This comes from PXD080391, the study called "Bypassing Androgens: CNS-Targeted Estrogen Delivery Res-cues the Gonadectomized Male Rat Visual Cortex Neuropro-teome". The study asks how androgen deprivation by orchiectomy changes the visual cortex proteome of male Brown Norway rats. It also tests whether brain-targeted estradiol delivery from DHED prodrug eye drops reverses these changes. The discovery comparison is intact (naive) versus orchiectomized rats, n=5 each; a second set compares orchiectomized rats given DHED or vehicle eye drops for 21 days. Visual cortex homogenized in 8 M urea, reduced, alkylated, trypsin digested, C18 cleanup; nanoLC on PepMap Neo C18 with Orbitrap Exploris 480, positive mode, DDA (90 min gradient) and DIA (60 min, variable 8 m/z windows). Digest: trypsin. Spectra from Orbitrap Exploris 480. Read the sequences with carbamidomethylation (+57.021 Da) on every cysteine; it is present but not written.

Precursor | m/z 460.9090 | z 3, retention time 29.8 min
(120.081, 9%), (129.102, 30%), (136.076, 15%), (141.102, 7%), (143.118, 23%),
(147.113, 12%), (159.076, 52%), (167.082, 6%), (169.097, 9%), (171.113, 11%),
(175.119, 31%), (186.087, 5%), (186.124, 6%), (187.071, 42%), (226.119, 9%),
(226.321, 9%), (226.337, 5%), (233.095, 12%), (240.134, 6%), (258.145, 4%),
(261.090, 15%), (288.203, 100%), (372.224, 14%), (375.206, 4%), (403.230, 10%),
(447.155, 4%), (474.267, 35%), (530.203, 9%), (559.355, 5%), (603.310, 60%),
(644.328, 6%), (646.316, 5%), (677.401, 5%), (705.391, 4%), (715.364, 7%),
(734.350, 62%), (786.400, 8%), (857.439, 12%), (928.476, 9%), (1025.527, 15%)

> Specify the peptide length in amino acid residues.
14 amino acid residues.

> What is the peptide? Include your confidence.
AVGQPAAAAGHFQR
How sure: 99%

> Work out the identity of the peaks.
y_1 175.119 | a_2 143.118 | y_10 1025.527 | y_8 857.439 | b_2 171.113 | F immonium 120.081 | y_9 928.476 | y_7 786.400 | y_6 715.364 | y_5 644.328
Probable second peptide in the scan: GEMEADIR/2 at m/z 460.71, with b_2 187.071 | y_2 288.203 | y_3 403.230 | b_4 447.155 | y_4 474.267 | y_5 603.310 | y_6 734.350